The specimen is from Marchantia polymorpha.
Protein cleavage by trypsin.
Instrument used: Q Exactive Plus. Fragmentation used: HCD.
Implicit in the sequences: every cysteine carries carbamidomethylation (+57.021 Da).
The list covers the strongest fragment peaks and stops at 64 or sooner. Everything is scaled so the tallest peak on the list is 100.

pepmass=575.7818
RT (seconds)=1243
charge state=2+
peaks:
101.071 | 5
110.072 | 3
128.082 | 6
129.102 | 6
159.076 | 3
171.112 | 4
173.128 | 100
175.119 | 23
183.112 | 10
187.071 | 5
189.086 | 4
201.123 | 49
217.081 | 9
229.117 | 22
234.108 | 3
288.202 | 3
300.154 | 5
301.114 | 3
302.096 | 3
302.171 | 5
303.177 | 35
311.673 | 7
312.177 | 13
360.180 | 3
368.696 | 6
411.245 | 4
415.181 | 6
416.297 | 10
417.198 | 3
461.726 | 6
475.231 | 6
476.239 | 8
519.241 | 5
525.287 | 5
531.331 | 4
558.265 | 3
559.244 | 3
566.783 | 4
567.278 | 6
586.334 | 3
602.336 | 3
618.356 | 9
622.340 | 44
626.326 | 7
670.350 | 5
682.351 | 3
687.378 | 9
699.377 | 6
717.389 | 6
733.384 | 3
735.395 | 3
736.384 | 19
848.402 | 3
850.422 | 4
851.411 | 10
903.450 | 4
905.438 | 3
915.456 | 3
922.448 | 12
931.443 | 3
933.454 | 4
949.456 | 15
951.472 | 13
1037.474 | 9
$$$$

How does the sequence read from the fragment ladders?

With a charge of 2+, the precursor at m/z 575.7818 amounts to 1149.549 Da as a neutral molecule.

Reading the y ions from the C-terminus, with water plus a proton (19.018) as the start:
y1 175.119: +156.101 = R
y2 312.177: +137.058 = H
y3 411.245: +99.068 = V
y4 525.287: +114.042 = N
y5 622.340: +97.053 = P
y6 736.384: +114.044 = N
y7 851.411: +115.027 = D
y8 922.448: +71.037 = A
y9 1037.474: +115.026 = D
Remaining mass between the last y ion and MH+: 113.08 = L/I

The b series goes from the N-terminus, and its starting value is a proton (1.007):
b2 229.117: +228.110 = a gap that could be D + L/I, or E + V, or M + P
b3 300.154: +71.037 = A
b4 415.181: +115.027 = D

Matched peptide: LDADNPNVHR. Calculated mass: 1149.553 Da. The masses do not tell L from I, so that choice is not read from the ladders.

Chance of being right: 0.99
Ion assignments: 201.123 -> a2 | 622.340 -> y5 | 175.119 -> y1 | 229.117 -> b2 | 736.384 -> y6 | 312.177 -> y2 | 922.448 -> y8 | 851.411 -> y7 | 1037.474 -> y9 | 311.673 -> y5^2 | 415.181 -> b4 | 368.696 -> y6^2 | 461.726 -> y8^2 | 519.241 -> y9^2 | 300.154 -> b3 | 525.287 -> y4 | 187.071 -> internal-DA | 411.245 -> y3 | 417.198 -> y7-H2O^2 | 159.076 -> internal-DA-CO | 110.072 -> immonium H | 301.114 -> internal-ADN | 302.096 -> internal-DAD | 360.180 -> y6-NH3^2